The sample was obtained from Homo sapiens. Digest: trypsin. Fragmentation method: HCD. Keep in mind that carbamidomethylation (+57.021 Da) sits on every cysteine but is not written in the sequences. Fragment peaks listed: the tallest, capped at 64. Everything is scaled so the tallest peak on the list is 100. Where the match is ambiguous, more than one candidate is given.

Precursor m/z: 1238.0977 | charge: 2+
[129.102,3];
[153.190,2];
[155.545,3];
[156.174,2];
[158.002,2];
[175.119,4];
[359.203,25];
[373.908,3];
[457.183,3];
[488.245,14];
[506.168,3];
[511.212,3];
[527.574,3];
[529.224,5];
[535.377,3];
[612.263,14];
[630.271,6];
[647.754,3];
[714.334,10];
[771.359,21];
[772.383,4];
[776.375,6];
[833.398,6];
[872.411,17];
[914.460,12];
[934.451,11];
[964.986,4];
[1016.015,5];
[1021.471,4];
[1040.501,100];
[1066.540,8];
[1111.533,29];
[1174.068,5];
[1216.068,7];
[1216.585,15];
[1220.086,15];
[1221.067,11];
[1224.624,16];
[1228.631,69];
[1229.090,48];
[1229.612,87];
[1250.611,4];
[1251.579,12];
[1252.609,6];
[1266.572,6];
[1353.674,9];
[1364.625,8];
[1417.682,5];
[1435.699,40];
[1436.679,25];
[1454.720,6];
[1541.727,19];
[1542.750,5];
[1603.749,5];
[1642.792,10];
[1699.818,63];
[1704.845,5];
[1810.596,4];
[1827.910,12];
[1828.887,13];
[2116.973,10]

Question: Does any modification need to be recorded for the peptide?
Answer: No, nothing to report.

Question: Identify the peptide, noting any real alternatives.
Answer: {"GASETTTKGTSTELAPATGPEEPSR": "firm"}

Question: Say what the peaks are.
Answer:
* 175.12 = y1
* 359.20 = y3
* 488.25 = y4
* 529.22 = b6-H2O
* 630.27 = b7-H2O
* 714.33 = y6
* 771.36 = y7
* 776.38 = b8
* 833.40 = b9
* 872.41 = y8
* 914.46 = y18++
* 934.45 = b10
* 964.99 = y19++
* 1021.47 = b11
* 1040.50 = y10
* 1111.53 = y11
* 1174.07 = y23++
* 1224.62 = y12
* 1229.09 = parent-H2O++
* 1251.58 = b13
* 1353.67 = y13
* 1417.68 = b15-H2O
* 1435.70 = b15
* 1436.68 = y14-H2O
* 1454.72 = y14
* 1541.73 = y15
* 1642.79 = y16
* 1699.82 = y17
* 1704.85 = b18
* 1827.91 = y18
* 2116.97 = b22

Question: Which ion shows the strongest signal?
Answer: The ion at m/z 1040.501 is y10, corresponding to the last 10 residues (PATGPEEPSR), charge 1+.

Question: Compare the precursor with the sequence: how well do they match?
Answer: Compared with the calculated m/z (1238.0959), the error amounts to +1.5 ppm.